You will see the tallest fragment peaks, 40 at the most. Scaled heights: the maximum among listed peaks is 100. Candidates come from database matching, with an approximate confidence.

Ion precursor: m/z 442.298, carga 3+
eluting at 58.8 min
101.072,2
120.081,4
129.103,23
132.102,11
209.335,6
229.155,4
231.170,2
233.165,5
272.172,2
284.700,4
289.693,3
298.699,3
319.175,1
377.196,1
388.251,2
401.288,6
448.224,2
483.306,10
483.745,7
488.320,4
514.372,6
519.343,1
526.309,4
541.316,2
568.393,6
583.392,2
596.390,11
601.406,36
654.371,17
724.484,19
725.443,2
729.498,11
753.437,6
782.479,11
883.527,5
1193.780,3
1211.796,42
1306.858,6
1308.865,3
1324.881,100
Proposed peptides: {"RPTKLKSLIRL": "about even, 60%", "RPTKLKSLLRL": "less likely, 35%"}
These differ only by I and L, which have the same mass.
Precursor neutral mass: 1323.872 Da
Peaks accounted for for the first candidate:
101.072,2 n/a
120.081,4 n/a
129.103,23 n/a
132.102,11 y1
209.335,6 n/a
229.155,4 n/a
231.170,2 n/a
233.165,5 n/a
272.172,2 n/a
284.700,4 n/a
289.693,3 b5-H2O++
298.699,3 b5++
319.175,1 n/a
377.196,1 n/a
388.251,2 n/a
401.288,6 y3
448.224,2 n/a
483.306,10 b4
483.745,7 n/a
488.320,4 n/a
514.372,6 y4
519.343,1 b9++
526.309,4 n/a
541.316,2 n/a
568.393,6 a5
583.392,2 y5-H2O
596.390,11 b5
601.406,36 y5
654.371,17 n/a
724.484,19 b6
725.443,2 n/a
729.498,11 y6
753.437,6 n/a
782.479,11 n/a
883.527,5 n/a
1193.780,3 b10
1211.796,42 n/a
1306.858,6 n/a
1308.865,3 n/a
1324.881,100 precursor

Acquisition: The origin of the sample is Homo sapiens. Frozen tumor tissue homogenized in CHAPS lysis buffer; MHC I complexes immunoprecipitated with W6/32 antibody beads, acid-eluted, peptides desalted on C18 stage tips; label-free nanoLC-MS/MS (C18, positive mode) on Q Exactive HF or Orbitrap Exploris 480. The samples were not digested with a protease.